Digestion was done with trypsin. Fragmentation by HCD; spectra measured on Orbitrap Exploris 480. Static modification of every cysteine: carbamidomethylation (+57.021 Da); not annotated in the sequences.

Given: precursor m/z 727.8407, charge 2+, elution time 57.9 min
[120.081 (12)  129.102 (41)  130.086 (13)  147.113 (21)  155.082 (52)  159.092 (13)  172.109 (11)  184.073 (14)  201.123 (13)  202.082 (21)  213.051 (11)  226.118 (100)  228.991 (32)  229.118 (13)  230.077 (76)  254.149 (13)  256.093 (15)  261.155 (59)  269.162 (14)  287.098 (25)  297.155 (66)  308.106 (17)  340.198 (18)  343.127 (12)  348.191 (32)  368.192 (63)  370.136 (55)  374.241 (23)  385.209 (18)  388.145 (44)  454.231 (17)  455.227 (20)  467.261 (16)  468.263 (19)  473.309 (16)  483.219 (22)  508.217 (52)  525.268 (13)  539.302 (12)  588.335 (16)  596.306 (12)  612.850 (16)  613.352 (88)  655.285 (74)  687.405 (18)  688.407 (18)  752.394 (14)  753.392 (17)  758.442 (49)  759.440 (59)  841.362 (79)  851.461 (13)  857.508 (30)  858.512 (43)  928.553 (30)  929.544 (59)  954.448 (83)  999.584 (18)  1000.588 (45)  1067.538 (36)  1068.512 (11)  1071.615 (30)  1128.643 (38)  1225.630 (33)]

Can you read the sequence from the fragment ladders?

For precursor m/z 727.8407 and charge 2+: neutral mass 1453.667 Da.

y series from the C-terminal end, starting value H2O + H+ (19.018):
y1 147.113: +128.095 = K
y2 261.155: +114.042 = N
y3 348.191: +87.036 = S
y4 508.217: +160.026 = C(+57.02)
y5 655.285: +147.068 = F
y6 841.362: +186.077 = W
y7 954.448: +113.086 = L/I
y8 1067.538: +113.090 = L/I
Step from the final y ion to the whole peptide (MH+): 387.14 = residues not identified by this step

Series: b; read from: N-terminus; start: a proton (1.007):
b2 230.077: +229.070 = a gap that may be D + N (this step gives no order)
b3 287.098: +57.021 = G
b4 388.145: +101.047 = T

Sequence with mass gaps: {229.070}GTLLWFCSNK. L stands for leucine or isoleucine, which have the same mass.

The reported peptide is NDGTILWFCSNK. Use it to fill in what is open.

229.070 Da is ND, whose residues add up to 229.070.
The peptide's calculated mass is 1453.666 Da.

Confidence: 0.99
Peak assignments:
120.081 → imm(F)
129.102 → y1-H2O
130.086 → y1-NH3
147.113 → y1
159.092 → imm(W)
202.082 → a2
213.051 → b2-NH3
230.077 → b2
261.155 → y2
287.098 → b3
348.191 → y3
370.136 → b4-H2O
388.145 → b4
483.219 → b5-H2O
508.217 → y4
525.268 → y8-H2O++
596.306 → b6-H2O
655.285 → y5
841.362 → y6
954.448 → y7
1067.538 → y8
Another precursor seems to contribute: LDPGAAAVAVDVINK (2+), giving b2 229.118, y3 374.241, b5 454.231, y4 473.309, y5 588.335, y6 687.405, y7 758.442, y8 857.508, y10 999.584